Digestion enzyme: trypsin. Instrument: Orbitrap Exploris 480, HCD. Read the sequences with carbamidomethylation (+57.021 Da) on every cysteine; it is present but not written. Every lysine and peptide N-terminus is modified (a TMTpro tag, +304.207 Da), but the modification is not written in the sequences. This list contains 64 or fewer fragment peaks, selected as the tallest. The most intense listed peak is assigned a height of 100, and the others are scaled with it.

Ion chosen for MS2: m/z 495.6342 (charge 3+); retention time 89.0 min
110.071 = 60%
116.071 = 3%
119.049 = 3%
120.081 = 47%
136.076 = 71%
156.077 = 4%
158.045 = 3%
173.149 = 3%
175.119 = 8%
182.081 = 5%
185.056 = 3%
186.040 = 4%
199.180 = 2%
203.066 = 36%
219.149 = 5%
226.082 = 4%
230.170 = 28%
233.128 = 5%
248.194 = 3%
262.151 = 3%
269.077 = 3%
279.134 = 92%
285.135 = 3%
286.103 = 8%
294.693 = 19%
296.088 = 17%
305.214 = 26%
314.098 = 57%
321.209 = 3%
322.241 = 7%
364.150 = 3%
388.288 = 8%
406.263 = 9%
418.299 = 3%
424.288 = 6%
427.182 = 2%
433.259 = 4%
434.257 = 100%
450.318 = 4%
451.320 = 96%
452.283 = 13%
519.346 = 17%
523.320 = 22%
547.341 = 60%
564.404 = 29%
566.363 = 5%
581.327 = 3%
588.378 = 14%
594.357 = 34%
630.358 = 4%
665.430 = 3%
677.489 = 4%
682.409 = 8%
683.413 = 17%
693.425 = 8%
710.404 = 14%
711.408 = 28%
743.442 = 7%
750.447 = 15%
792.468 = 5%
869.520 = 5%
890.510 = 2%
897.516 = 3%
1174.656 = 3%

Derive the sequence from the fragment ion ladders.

Precursor neutral mass is 1483.881 Da (m/z 495.6342, charge state 3+).

For the y series, read from the C-terminus and start from water plus a proton (19.018):
y1 451.320: +432.302 = K(+304.21)
y2 588.378: +137.058 = H
y4 792.468: +204.090 = possibly F + G
What remains between the final y ion and the whole peptide (MH+)? 692.42 = unidentified residues

b ladder, read from the N-terminal end, beginning with a proton (1.007):
b1 452.283: +451.276 = F with the terminal +304.21
b2 523.320: +71.037 = A
b3 594.357: +71.037 = A
b4 693.425: +99.068 = V
b5 750.447: +57.022 = G
b6 897.516: +147.069 = F
Beyond the last b ion, up to the whole peptide (MH+, less water): 569.36 = possibly H + K(+304.21)

For the matched peptide, FAAVGFHK, the calculated mass is 1483.880 Da.

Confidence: 99%
Ion assignments:
- imm. H, 110.071
- imm. F, 120.081
- y_2^2, 294.693
- intact tag, 305.214
- a_1, 424.288
- y_1, 451.320
- b_1, 452.283
- b_2, 523.320
- a_3, 566.363
- y_2, 588.378
- b_3, 594.357
- a_4, 665.430
- b_4, 693.425
- b_5, 750.447
- y_4, 792.468
- a_6, 869.520
- b_6, 897.516